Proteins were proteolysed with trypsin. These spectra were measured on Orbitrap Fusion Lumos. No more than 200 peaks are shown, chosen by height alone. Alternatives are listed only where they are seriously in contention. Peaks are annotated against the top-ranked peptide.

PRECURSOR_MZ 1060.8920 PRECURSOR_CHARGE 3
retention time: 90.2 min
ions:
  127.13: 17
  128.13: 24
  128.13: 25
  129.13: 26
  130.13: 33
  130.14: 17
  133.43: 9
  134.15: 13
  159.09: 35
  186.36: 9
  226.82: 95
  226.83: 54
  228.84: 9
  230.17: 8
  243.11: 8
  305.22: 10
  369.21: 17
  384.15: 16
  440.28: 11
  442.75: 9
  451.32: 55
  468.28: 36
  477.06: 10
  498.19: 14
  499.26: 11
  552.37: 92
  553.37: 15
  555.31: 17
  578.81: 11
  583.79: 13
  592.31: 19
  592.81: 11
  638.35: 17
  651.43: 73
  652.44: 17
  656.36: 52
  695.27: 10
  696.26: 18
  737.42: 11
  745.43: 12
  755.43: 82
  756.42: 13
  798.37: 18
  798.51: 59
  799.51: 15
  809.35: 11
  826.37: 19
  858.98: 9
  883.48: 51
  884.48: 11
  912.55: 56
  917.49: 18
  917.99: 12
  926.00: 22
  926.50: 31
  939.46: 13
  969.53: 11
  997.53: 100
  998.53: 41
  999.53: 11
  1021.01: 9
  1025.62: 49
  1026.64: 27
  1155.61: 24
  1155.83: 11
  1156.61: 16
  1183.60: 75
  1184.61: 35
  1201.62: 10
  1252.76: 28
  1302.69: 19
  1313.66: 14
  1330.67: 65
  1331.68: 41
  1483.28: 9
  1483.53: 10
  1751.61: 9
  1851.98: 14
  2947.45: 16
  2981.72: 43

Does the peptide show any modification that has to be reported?
Yes, it has a TMTpro tag on the N-terminus and a TMTpro tag on K23.

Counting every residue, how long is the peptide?
Residues: 23.

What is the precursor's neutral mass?
3179.654 Da. Working: subtract the proton mass 1.00728 from the m/z, then multiply by 3.

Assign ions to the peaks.
y1 +K[TMTpro] = 451.32, y2 +T = 552.37, y3 +V = 651.43, y4 +F = 798.51, y5 +N = 912.55, y6 +L = 1025.62, y9 +GGI = 1252.76, y15 2+ = 926.00, b1 +[TMTpro]-Y = 468.28, b2 +S = 555.31, b3 +T = 656.36, b4 +V = 755.43, b5 +Q = 883.48, b6 +N = 997.53, b7 +W = 1183.60, b8 +F = 1330.67, y15-NH3 2+ = 917.49, b3-H2O = 638.35, b4-H2O = 737.42, a1 = 440.28, a6 = 969.53, a7 = 1155.61, internal QN = 243.11, internal PGDN = 384.15, internal PGDNN = 498.19, immonium W = 159.09, intact tag = 305.22, tag reporter = 127.13, tag reporter = 128.13, tag reporter = 128.13, tag reporter = 129.13, tag reporter = 130.13, tag reporter = 130.14, tag reporter = 134.15, y2 M+1 = 553.37, y3 M+1 = 652.44, b4 M+1 = 756.42, y4 M+1 = 799.51, b5 M+1 = 884.48, y15-NH3 2+ M+1 = 917.99, y15 2+ M+1 = 926.50, b6 M+1 = 998.53, b6 M+2 = 999.53, a7 M+1 = 1156.61, b7 M+1 = 1184.61, b8 M+1 = 1331.68

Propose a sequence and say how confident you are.
[TMTpro]-YSTVQNWFPGDNNTGGILNFVTK[TMTpro]
Confidence: 0.99

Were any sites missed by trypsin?
Missed cleavages: none.